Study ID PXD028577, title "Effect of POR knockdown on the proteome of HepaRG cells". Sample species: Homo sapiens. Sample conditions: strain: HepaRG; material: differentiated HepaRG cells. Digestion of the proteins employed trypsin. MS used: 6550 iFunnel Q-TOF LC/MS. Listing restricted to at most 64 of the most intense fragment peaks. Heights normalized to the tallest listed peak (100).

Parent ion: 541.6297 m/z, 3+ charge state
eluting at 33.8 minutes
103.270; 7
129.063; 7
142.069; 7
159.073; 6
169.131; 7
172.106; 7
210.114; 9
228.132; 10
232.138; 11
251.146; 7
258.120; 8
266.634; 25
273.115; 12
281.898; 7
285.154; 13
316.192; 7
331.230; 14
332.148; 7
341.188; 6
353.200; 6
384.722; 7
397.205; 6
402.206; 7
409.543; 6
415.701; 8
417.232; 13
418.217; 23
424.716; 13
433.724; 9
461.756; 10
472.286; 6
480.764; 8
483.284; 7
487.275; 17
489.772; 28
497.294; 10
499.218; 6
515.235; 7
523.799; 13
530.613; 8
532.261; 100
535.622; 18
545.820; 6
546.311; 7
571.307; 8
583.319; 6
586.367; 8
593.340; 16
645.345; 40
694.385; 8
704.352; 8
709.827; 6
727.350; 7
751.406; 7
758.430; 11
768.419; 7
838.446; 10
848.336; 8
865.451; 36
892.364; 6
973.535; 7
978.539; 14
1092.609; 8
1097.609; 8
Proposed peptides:
- TLHLQTGNLLNWGR - 0.99
PTMs: none | Molecular formula: C72H115N23O20 | Calculated monoisotopic mass: 1621.8689 Da | Mass error: -1.0 ppm | Share of listed intensity explained: 53% | Source protein: Glutamate--cysteine ligase regulatory subunit (GCLM, P48507) | Location: 17-30 | Organism: Homo sapiens | Residues the ladder does not order: T1-Q5, G13-R14
Fragment annotation: 228.13 -> int(NL); 232.14 -> y2; 258.12 -> y4-NH3(2+); 266.63 -> y4(2+); 285.15 -> int(GNL); 418.22 -> y3; 424.72 -> b8-NH3(2+); 480.76 -> b9-H2O(2+); 489.77 -> b9(2+); 515.24 -> y4-NH3; 532.26 -> y4; 535.62 -> precursor-H2O(3+); 546.31 -> b10(2+); 593.34 -> b5; 645.35 -> y5; 694.39 -> b6; 751.41 -> b7; 758.43 -> y6; 865.45 -> b8; 978.54 -> b9